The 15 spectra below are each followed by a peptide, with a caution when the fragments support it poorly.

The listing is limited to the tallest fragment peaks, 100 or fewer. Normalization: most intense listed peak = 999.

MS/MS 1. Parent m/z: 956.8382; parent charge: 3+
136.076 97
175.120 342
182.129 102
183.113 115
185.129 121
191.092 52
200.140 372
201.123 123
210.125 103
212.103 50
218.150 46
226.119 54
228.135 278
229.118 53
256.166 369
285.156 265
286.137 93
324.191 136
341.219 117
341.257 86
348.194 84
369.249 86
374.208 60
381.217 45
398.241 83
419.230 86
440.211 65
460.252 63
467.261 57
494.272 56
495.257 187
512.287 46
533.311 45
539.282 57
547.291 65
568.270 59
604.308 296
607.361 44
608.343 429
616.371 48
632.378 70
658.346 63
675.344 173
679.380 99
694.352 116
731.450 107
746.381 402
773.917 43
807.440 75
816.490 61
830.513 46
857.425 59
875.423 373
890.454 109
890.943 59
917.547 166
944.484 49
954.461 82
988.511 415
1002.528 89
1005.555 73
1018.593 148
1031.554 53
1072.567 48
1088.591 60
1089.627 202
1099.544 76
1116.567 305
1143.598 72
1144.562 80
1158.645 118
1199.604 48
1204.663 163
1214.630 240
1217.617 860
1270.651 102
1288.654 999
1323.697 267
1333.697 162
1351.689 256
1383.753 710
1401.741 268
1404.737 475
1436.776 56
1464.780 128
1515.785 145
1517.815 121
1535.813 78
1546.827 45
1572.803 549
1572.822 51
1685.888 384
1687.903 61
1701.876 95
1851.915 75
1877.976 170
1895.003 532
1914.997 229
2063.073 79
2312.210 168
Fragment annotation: y1 +R = 175.120, y5 = 533.311, y6 +V = 632.378, y7 +V = 731.450, y8 +V = 830.513, y9 +S = 917.547, y10 +T = 1018.593, y11 +A = 1089.627, y12 +D = 1204.663, y13 +E = 1333.697, y14 +A = 1404.737, y15 +L = 1517.815, y21²⁺ = 1031.554, y23 +HI = 2312.210, b2 +DL = 229.118, b3 +G = 286.137, b7 = 694.352, b8 +I = 807.440, b11 +GHA = 1072.567, b12 +A = 1143.598, b13 +A = 1214.630, b14 +H = 1351.689, b15 +L = 1464.780, b16 +A = 1535.813, b18²⁺ +ED = 890.454, y13-H2O²⁺ = 658.346, b5-H2O = 440.211, b6-H2O = 539.282, a2 = 201.123, a14 = 1323.697, a15 = 1436.776
Ranking:
  DLGATVHIGHAAAHLAEDATSVVVSSAIR (prob. 99%)
Error: +1.3 ppm

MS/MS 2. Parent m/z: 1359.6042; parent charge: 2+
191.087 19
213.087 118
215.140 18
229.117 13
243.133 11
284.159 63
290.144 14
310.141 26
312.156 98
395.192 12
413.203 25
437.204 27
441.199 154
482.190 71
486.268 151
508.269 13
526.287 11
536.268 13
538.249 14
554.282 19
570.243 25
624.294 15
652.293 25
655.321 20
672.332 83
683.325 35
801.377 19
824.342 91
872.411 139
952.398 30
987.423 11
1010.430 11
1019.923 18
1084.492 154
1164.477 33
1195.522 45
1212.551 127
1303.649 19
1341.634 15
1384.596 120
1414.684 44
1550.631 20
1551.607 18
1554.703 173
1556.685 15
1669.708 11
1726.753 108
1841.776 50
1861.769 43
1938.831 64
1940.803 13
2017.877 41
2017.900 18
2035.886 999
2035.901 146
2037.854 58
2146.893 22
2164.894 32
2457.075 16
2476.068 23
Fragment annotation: y2 +DR = 290.144, y4 +PV = 486.268, y6 +GE = 672.332, y7 +E = 801.377, y8 +A = 872.411, y10 +PD = 1084.492, y11 +Q = 1212.551, y13 +GD = 1384.596, y15 +GI = 1554.703, y17 +GD = 1726.753, y18 +D = 1841.776, y19 +P = 1938.831, y20 +P = 2035.886, y24 = 2476.068, b2 +EL = 243.133, b5 +PDV = 554.282, b6 +E = 683.325, y11-NH3 = 1195.522, y20-H2O = 2017.877, b4-H2O = 437.204, b5-H2O = 536.268, a2 = 215.140, a5 = 526.287, internal PD = 213.087, internal VE = 229.117, internal PPD = 310.141, internal PDV = 312.156, internal PDVE = 441.199, internal PPDGD = 482.190, internal PDVEP = 538.249
Ranking:
  ELPDVEPPDGDGIGDQPDAEGEPVDR (prob. 99%)
Error: -0.1 ppm

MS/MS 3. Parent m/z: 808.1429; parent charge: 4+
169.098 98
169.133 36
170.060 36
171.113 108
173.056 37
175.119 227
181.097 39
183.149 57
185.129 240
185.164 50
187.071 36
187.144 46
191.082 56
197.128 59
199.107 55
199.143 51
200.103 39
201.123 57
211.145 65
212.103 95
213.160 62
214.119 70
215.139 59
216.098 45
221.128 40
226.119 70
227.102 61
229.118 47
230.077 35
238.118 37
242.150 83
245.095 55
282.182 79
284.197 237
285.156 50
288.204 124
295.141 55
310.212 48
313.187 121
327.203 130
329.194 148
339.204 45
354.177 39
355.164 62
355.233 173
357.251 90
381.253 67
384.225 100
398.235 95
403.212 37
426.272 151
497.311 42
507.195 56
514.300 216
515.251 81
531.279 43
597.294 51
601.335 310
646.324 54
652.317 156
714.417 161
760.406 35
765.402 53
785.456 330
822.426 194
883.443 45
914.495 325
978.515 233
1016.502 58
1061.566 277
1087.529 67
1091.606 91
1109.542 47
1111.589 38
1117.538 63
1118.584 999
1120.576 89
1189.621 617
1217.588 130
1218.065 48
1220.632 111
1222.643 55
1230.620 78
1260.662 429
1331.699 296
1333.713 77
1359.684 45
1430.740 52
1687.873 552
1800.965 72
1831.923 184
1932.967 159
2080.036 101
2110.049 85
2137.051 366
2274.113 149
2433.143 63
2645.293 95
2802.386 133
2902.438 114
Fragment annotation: y1 +R = 175.119, y3²⁺ +AD = 181.097, y14 = 1687.873, y16 +GS = 1831.923, y17 +T = 1932.967, y18 +F = 2080.036, y19 +G = 2137.051, y20 +H = 2274.113, y21²⁺ +C(+57.02) = 1217.588, y25 = 2802.386, b2 +DG = 173.056, b3 +G = 230.077, b21 = 2110.049
Ranking:
  DGGPTGVLVC(+57.02)HGFTGSPQSVRPWAEYLADR (prob. 90%)
Error: +0.4 ppm

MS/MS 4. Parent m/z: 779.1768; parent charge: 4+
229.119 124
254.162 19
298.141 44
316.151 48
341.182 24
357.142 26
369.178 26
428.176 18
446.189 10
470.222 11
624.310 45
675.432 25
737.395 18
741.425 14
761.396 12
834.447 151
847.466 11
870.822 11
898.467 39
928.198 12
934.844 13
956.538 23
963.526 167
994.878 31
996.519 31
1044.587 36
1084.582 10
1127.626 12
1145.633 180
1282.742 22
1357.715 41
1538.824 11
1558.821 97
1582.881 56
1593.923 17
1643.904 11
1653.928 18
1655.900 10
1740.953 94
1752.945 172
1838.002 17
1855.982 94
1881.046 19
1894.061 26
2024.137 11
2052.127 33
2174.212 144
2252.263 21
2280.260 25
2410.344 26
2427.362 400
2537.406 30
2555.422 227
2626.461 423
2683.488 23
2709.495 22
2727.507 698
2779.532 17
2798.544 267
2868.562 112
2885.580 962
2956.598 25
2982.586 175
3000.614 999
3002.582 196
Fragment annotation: y5 = 624.310, y6 +L = 737.395, y7 +P = 834.447, y9 +PI = 1044.587, y10 +T = 1145.633, y12 +PD = 1357.715, y15 +AAR = 1655.900, y16 +P = 1752.945, y17 +K = 1881.046, y20 +PPV = 2174.212, y22 +PR = 2427.362, y23 +Q = 2555.422, y24 +A = 2626.461, y25 +T = 2727.507, y26 +A = 2798.544, y27 +S = 2885.580, y28 +D = 3000.614, b2 +ID = 229.119, b3 +S = 316.151, b22 = 2280.260, y10-H2O = 1127.626, y22-NH3 = 2410.344, y23-H2O = 2537.406, y25-H2O = 2709.495, y27-NH3 = 2868.562, y28-H2O = 2982.586, b3-H2O = 298.141, b4-H2O = 369.178, b5-H2O = 470.222, b16-H2O = 1582.881, a22 = 2252.263, internal PR = 254.162, internal PRPPVK = 675.432
Ranking:
  IDSATAQPRPPVKPAARPDTPIPLSYAQR (prob. 99%)
Error: -0.0 ppm

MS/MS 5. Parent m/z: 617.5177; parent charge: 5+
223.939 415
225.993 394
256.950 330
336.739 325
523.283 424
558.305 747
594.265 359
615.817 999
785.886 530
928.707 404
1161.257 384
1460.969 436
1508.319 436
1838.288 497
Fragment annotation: y10²⁺ = 558.305, y11²⁺ +D = 615.817, b15²⁺ = 785.886
Ranking:
  IITVEDHHPEGGLGDAVLDAFTDGRPVPR (prob. 60%)

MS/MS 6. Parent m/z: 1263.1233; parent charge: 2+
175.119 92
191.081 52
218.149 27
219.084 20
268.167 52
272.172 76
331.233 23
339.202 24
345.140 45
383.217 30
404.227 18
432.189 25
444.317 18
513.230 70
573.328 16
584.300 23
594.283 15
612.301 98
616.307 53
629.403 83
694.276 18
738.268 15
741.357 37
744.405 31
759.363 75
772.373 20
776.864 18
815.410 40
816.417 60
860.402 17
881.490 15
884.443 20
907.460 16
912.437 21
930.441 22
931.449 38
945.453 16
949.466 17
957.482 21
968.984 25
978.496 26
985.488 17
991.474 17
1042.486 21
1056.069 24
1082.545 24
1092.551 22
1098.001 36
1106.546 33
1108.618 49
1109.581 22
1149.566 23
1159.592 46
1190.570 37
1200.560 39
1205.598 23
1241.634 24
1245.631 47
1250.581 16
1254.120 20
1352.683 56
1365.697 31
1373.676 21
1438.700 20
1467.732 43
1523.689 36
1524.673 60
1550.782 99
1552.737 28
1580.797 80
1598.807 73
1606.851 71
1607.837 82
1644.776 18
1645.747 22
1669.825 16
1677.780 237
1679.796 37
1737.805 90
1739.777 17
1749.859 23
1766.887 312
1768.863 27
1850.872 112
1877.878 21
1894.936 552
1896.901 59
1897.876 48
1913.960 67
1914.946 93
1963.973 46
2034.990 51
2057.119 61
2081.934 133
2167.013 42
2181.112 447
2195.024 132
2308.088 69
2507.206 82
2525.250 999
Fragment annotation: y2 +AK = 218.149, y3 +I = 331.233, y4 +L = 444.317, y6 +AN = 629.403, y8 +HD = 881.490, y10 +RA = 1108.618, y12 +ED = 1352.683, y13 +D = 1467.732, y14 +L = 1580.797, y15 +W = 1766.887, y16 +F = 1913.960, y16²⁺ = 957.482, y19 +PAV = 2181.112, b4 = 345.140, b6 +PA = 513.230, b7 +V = 612.301, b8 +F = 759.363, b9 +W = 945.453, b15 = 1644.776, b19 = 2081.934, b20 +L = 2195.024, b20²⁺ = 1098.001, b21 +I = 2308.088, y15-NH3 = 1749.859, y16-NH3 = 1896.901, y19-NH3²⁺ = 1082.545, b7-H2O = 594.283, b8-H2O = 741.357, a7 = 584.300, a20 = 2167.013, precursor-H2O²⁺ = 1254.120, precursor = 2525.250, internal PAV = 268.167
Ranking:
  ATGDPAVFWLDEDRAHDANLIAK (prob. 99%)
Error: -1.0 ppm

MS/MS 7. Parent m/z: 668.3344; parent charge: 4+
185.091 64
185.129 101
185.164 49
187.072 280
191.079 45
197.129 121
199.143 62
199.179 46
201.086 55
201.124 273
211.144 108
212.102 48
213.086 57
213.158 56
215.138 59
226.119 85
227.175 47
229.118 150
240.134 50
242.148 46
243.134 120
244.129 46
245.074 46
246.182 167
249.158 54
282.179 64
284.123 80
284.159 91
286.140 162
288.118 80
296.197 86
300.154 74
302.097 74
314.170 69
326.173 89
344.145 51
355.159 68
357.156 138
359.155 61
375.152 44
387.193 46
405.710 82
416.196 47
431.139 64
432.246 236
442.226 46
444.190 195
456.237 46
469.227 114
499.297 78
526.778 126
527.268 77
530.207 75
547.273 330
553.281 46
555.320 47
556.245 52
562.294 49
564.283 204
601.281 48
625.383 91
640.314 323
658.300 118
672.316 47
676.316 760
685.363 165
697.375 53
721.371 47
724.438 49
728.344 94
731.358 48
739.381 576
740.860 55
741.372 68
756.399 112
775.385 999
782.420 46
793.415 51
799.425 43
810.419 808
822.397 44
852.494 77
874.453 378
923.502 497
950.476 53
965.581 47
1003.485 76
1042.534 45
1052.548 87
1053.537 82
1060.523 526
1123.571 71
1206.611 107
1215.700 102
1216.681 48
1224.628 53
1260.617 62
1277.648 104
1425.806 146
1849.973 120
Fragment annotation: y2 +VK = 246.182, y4 +GE = 432.246, y5 +D = 547.273, y6 +E = 676.316, y7 +V = 775.385, y8 +V = 874.453, y9 +E = 1003.485, y10 +G = 1060.523, b2 +SP = 185.091, b3 +V = 284.159, b4 +C(+57.02) = 444.190, b6 +PV = 640.314, b7 +V = 739.381, b8 +A = 810.419, b9 +L = 923.502, b10 +E = 1052.548, b11 +A = 1123.571, b12 +T = 1224.628, y6-H2O = 658.300, b7-H2O = 721.371, b12-H2O = 1206.611, b13-H2O = 1277.648, a4 = 416.196, a8 = 782.420, internal AL = 185.129, internal AD = 187.072, internal PV = 197.129, internal VV = 199.143, internal EA = 201.086, internal SL = 201.124, internal LE-CO = 215.138, internal ATA-H2O = 226.119, internal EV = 229.118, internal LE = 243.134, internal ATA = 244.129, internal GEV = 286.140, internal TAD = 288.118, internal PVV = 296.197, internal LGE = 300.154, internal EDG = 302.097, internal ALE = 314.170, internal VED = 344.145, internal ATAD = 359.155, internal TADS = 375.152, internal EDGE = 431.139, internal PVC(+57.02)PV = 553.281
Ranking:
  SPVC(+57.02)PVVALEATADSLGEVVEDGEVK (prob. 99%)
Error: -0.8 ppm

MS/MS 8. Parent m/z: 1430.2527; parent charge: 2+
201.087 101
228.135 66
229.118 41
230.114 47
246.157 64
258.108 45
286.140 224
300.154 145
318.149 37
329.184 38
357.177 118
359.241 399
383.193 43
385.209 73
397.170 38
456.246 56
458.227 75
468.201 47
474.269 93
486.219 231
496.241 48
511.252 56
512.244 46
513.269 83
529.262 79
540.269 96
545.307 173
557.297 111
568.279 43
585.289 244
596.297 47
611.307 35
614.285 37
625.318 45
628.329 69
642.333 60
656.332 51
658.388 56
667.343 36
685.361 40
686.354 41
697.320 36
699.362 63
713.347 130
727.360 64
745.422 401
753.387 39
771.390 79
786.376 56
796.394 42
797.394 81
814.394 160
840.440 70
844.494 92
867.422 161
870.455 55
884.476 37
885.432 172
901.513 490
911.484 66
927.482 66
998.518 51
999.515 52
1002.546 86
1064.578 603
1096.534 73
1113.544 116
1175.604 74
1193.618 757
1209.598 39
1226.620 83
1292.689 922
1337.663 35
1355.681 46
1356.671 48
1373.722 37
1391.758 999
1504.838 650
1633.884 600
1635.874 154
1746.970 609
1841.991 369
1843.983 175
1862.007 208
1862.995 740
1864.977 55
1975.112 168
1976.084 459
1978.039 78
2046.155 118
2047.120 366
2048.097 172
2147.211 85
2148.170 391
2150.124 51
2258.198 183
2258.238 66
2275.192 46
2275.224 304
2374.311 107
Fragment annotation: y2 +AR = 246.157, y3 +L = 359.241, y4 +D = 474.269, y5 +A = 545.307, y6 +I = 658.388, y7 +S = 745.422, y8 +V = 844.494, y9 +G = 901.513, y10 +Y = 1064.578, y11 +E = 1193.618, y12 +V = 1292.689, y13 +V = 1391.758, y14 +I = 1504.838, y15 +E = 1633.884, y16 +L = 1746.970, y17 +D = 1862.007, y21 = 2275.224, y22 +V = 2374.311, b2 +AE = 201.087, b3 +V = 300.154, b4 +G = 357.177, b5 +E = 486.219, b6 +V = 585.289, b7 +Q = 713.347, b8 +T = 814.394, b9 +A = 885.432, b10 +L = 998.518, b11 +D = 1113.544, b12 +L = 1226.620, b13 +E = 1355.681, y11-H2O = 1175.604, y17-H2O = 1843.983, y21-NH3 = 2258.198, b9-H2O = 867.422, b12-NH3 = 1209.598, b13-H2O = 1337.663, a4 = 329.184, a5 = 458.227, a6 = 557.297, internal VQ = 228.135, internal EV = 229.118, internal QT = 230.114, internal EVG = 286.140, internal VGEV = 385.209, b10 isotope = 999.515
Ranking:
  AEVGEVQTALDLEIVVEYGVSIADLAR (prob. 99%)
Error: -0.2 ppm

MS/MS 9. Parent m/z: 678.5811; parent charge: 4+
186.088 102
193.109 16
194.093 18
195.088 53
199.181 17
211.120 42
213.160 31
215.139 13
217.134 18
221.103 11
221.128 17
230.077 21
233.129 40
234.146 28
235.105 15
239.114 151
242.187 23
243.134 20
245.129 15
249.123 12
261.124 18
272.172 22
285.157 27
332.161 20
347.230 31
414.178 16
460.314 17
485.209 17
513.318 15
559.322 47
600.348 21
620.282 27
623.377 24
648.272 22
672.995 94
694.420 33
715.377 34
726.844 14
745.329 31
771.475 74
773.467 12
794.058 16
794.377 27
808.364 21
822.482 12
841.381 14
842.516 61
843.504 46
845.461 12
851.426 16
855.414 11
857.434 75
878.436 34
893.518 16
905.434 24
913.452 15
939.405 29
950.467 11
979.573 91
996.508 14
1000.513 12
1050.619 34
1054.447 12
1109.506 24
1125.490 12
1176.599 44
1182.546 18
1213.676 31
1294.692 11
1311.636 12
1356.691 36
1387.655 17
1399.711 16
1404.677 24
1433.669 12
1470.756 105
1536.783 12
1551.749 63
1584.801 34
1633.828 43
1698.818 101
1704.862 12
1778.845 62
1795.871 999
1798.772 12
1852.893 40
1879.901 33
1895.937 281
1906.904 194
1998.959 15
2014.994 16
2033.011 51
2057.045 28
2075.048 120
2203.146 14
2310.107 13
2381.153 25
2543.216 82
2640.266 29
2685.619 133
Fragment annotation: y2 +PR = 272.172, y5 +SSI = 559.322, y7 +VL = 771.475, y8 +A = 842.516, y9 +H = 979.573, y10 +A = 1050.619, y11 +Y = 1213.676, y13 +PC(+57.02) = 1470.756, y14 +N = 1584.801, y17 +PVD = 1895.937, y18 +H = 2033.011, y21³⁺ +AFE = 794.058, y22 +Y = 2543.216, y23 +P = 2640.266, b3 +APY = 332.161, y12-NH3 = 1356.691, y18-H2O = 2014.994, y23-H2O²⁺ = 1311.636, b10-H2O = 1109.506, internal FEH = 414.178, internal PYAFEH = 745.329
Ranking:
  APYAFEHPVDNPC(+57.02)YAHAVLSSIPR (prob. 99%)
Error: -0.3 ppm

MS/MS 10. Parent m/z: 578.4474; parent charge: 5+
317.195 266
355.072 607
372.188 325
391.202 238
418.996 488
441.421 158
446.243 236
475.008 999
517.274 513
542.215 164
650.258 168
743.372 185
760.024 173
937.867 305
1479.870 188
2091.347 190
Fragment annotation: y3 +AAR = 317.195, y4 +E = 446.243, y5 +A = 517.274, y7 +PE = 743.372, y7²⁺ = 372.188
Ranking:
  SGGSGQDHQHHDHQHQDEQPEAEAAR (prob. 60%)

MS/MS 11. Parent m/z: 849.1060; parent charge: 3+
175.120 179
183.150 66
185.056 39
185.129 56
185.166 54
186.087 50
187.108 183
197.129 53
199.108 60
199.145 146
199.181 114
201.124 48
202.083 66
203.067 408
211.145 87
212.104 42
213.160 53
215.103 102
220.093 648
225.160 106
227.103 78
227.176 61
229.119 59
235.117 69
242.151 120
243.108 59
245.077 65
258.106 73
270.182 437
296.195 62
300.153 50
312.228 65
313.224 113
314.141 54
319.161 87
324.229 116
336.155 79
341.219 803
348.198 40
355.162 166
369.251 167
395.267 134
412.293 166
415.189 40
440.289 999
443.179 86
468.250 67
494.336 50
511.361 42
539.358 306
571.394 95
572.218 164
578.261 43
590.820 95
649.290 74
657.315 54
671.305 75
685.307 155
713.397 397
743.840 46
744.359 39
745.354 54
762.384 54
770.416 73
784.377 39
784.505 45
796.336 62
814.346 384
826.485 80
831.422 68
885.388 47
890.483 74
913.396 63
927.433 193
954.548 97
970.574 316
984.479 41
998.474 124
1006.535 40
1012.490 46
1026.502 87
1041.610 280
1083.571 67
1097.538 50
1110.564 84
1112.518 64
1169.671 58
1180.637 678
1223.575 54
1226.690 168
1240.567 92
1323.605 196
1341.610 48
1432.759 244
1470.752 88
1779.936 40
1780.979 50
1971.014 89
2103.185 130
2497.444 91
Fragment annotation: y2 +SN = 220.093, y3 +V = 319.161, b3 +VAV = 270.182, b4 +A = 341.219, b5 +V = 440.289, b6 +V = 539.358, b11 = 1110.564, y2-H2O = 202.083, y2-NH3 = 203.067, a4 = 313.224, a5 = 412.293, a6 = 511.361, internal AVA = 242.151, internal VVP = 296.195, internal TYA = 336.155, internal VAVV = 369.251, internal PTDE = 443.179, internal PTDEE = 572.218, internal PTDEEL = 685.307
Ranking:
  VAVAVVPTDEELEIANQTYALVSN (prob. 90%)
Error: +0.1 ppm

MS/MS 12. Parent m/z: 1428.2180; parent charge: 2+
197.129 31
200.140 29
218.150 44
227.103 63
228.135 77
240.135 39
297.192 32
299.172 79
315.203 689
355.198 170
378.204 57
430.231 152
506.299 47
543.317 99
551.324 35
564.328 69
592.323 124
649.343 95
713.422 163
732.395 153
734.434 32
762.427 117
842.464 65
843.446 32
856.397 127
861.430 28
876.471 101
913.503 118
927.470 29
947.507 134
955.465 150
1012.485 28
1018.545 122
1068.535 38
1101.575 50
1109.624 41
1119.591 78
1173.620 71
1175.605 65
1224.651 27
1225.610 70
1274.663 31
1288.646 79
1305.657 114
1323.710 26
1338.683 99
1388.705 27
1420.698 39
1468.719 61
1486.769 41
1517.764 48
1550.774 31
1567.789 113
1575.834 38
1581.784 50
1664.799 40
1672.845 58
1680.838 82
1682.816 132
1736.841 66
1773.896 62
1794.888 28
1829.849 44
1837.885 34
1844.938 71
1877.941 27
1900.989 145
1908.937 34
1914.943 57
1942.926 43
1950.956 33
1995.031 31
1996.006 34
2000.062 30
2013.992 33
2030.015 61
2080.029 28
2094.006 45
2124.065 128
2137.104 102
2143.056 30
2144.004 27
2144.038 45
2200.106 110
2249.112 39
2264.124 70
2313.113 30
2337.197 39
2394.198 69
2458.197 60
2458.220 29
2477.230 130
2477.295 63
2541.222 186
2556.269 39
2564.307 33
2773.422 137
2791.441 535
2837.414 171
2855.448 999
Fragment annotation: y2 +AK = 218.150, y3 +P = 315.203, y4 +D = 430.231, y5 +I = 543.317, y7 +GI = 713.422, y8 +E = 842.464, y9 +A = 913.503, y11 +M(+15.99)I = 1173.620, y12 +D = 1288.646, y14 +YV = 1550.774, y16 +GE = 1736.841, y17 +T = 1837.885, y18 +A = 1908.937, y20 +NA = 2094.006, y22 +GL = 2264.124, y24 +GH = 2458.197, b2 +NL = 228.135, b3 +A = 299.172, b6 +VGH = 592.323, b7 +G = 649.343, b8 +L = 762.427, b9 +N = 876.471, b10 +A = 947.507, b11 +A = 1018.545, b12 +T = 1119.591, b14 +GE = 1305.657, b15 +Y = 1468.719, b16 +V = 1567.789, b17 +D = 1682.816, b18 +M(+15.99) = 1829.849, b19 +I = 1942.926, b23 = 2313.113, b25 +ID = 2541.222, y3-H2O = 297.192, y11-CH4SO = 1109.624, y12-CH4SO = 1224.651, y13-CH4SO = 1323.710, y16-CH4SO = 1672.845, y17-CH4SO = 1773.896, y18-CH4SO = 1844.938, y20-CH4SO = 2030.015, y22-CH4SO = 2200.106, y24-CH4SO = 2394.198, y26-CH4SO = 2564.307, b12-H2O = 1101.575, b17-H2O = 1664.799, b23-CH4SO = 2249.112, b25-CH4SO = 2477.230, a2 = 200.140, a6 = 564.328, a8 = 734.434, a19 = 1914.943
Ranking:
  NLAVGHGLNAATGEYVDM(+15.99)IAEGIIDPAK (prob. 99%)
Error: +1.5 ppm

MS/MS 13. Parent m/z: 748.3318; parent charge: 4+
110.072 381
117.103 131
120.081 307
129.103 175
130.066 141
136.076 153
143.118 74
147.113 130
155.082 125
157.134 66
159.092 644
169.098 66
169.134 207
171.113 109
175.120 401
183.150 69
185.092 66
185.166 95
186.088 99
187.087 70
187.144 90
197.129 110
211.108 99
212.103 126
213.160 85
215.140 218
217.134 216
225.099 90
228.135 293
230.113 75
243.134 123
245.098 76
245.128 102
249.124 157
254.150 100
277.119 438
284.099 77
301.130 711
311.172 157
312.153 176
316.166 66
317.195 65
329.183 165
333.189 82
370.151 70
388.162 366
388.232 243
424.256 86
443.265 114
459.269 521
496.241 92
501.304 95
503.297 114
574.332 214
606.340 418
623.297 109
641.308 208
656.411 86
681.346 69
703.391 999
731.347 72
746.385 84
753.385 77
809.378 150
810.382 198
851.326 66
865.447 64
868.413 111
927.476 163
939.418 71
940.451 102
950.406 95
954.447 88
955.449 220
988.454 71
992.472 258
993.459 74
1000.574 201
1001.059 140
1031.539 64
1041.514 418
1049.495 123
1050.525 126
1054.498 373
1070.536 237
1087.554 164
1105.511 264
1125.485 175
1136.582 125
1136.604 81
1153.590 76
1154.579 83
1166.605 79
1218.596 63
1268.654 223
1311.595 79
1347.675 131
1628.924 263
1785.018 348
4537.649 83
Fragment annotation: y1 +R = 175.120, y3 +AA = 317.195, y4 +A = 388.232, y5 +A = 459.269, y6 +F = 606.340, y7 +P = 703.391, y11 = 1087.554, y13 +PY = 1347.675, b2 +YH = 301.130, b3 +S = 388.162, b6 +PGV = 641.308, y11-NH3 = 1070.536, b3-H2O = 370.151, b6-H2O = 623.297, b6-H2O²⁺ = 312.153, b7-H2O = 809.378, internal PGV = 254.150, internal PFA = 316.166, immonium H = 110.072, immonium F = 120.081, immonium Y = 136.076, immonium W = 159.092
Ranking:
  YHSPGVWSNTC(+57.02)C(+57.02)GHPYPGETPFAAAAR (prob. 90%)
Error: -1.4 ppm

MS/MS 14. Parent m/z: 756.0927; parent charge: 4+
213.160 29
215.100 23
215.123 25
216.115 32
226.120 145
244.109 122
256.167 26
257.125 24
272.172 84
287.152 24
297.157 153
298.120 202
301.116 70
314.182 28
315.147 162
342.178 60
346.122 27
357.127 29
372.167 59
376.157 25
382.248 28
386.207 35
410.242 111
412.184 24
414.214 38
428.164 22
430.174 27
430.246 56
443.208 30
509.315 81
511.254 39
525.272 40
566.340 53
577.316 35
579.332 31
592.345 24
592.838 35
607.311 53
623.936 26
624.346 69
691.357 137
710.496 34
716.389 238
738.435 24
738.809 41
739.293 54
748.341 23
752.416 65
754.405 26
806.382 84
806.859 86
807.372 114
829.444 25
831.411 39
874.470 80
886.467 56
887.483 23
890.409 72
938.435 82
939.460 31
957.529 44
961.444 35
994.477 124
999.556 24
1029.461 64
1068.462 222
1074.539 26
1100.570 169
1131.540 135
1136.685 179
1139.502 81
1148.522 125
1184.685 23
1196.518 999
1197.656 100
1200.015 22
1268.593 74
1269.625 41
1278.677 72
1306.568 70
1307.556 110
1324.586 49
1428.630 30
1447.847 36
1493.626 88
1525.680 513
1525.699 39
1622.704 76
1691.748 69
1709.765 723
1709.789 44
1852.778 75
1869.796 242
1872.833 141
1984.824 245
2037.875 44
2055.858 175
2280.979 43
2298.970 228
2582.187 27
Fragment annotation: y4 = 579.332, y5 +H = 716.389, y6 +D = 831.411, y7 +Y = 994.477, y8 +H = 1131.540, y9 +H = 1268.593, y10 +C(+57.02) = 1428.630, y11 +P = 1525.680, y12²⁺ +S = 806.859, y13 +P = 1709.765, y14 +C(+57.02) = 1869.796, y14³⁺ = 623.936, y15 +D = 1984.824, y16 +A = 2055.858, y18 +GW = 2298.970, y21 +ALV = 2582.187, b2 +VD = 215.100, b5 +PQA = 511.254, b6 +L = 624.346, y13-H2O = 1691.748, y14-NH3 = 1852.778, y16-H2O = 2037.875, y18-H2O = 2280.979, b6-NH3 = 607.311, b17-H2O = 1872.833, internal PQA = 297.157, internal GWA = 315.147, internal PQAL = 410.242, internal DPQA = 412.184, internal VGWA = 414.214, internal GWAD = 430.174
Ranking:
  VDPQALVGWADC(+57.02)PSPC(+57.02)HHYDHQYLR (prob. 99%)
Error: -1.0 ppm

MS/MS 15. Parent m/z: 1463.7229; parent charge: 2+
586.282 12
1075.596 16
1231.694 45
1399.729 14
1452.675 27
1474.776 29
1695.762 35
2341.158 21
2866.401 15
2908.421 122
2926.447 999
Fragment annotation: y10 = 1075.596, y11 +R = 1231.694, y13 +QD = 1474.776, y22 = 2341.158, b4 = 586.282, b13 = 1452.675, b15 +QD = 1695.762, precursor = 2926.447
Ranking:
  YVWHPWSPVGGADQDRPVLVSGQGYR (prob. 60%)

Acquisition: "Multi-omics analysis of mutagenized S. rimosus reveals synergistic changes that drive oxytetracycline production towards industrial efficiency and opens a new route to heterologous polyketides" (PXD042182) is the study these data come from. The sample analysed here came from Streptomyces rimosus subsp. rimosus. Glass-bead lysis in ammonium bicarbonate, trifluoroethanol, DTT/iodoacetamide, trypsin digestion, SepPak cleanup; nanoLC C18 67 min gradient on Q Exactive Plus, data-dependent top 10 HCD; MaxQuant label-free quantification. The peptides come from proteins digested with trypsin. Multiply charged fragments may be listed at their singly charged m/z, since the data were charge-deconvoluted.